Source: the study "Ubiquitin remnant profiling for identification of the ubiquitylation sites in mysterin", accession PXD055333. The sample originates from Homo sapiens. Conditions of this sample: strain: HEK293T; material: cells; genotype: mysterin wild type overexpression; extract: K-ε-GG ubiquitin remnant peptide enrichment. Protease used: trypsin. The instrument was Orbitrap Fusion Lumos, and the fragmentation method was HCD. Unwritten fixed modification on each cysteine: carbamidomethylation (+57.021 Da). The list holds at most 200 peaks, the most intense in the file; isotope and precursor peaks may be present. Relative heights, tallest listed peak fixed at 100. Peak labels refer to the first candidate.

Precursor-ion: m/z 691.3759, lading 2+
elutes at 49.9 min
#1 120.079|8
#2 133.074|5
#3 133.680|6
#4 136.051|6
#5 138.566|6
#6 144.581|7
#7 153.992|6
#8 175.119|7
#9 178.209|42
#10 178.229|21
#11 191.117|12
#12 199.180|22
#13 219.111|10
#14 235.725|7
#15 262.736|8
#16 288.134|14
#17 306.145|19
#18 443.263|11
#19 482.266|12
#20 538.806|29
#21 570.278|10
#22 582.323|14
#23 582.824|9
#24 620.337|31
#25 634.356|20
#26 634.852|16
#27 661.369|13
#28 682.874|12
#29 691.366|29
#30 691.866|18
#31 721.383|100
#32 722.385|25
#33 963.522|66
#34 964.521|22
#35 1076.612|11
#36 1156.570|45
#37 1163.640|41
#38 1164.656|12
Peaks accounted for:
- 175.119: y1 +R
- 620.337: y6
- 721.383: y7 +T
- 963.522: y8 +K[GG]
- 482.266: y8²⁺
- 1076.612: y9 +L
- 538.806: y9²⁺
- 1163.640: y10 +S
- 582.323: y10²⁺
- 219.111: b2 +AF
- 306.145: b3 +S
- 661.369: b5 +LK[GG]
- 288.134: b3-H2O
- 191.117: a2
- 443.263: int SLK[GG]
- 120.079: imm. F
- 582.824: y10²⁺+i
- 722.385: y7+i
- 964.521: y8+i
Proposed sequence: AFSLK[GG]TSTSAVR (confidence 99%)
PTMs: a diglycine remnant of ubiquitin on K5 | Formula: C59H100N18O20 | Calculated monoisotopic mass: 1380.7361 Da | Mass error: +0.8 ppm | Share of listed intensity explained: 60% | Backbone bonds with an ion: 6 of 11 | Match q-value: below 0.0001 | Neutral mass: 1380.737 Da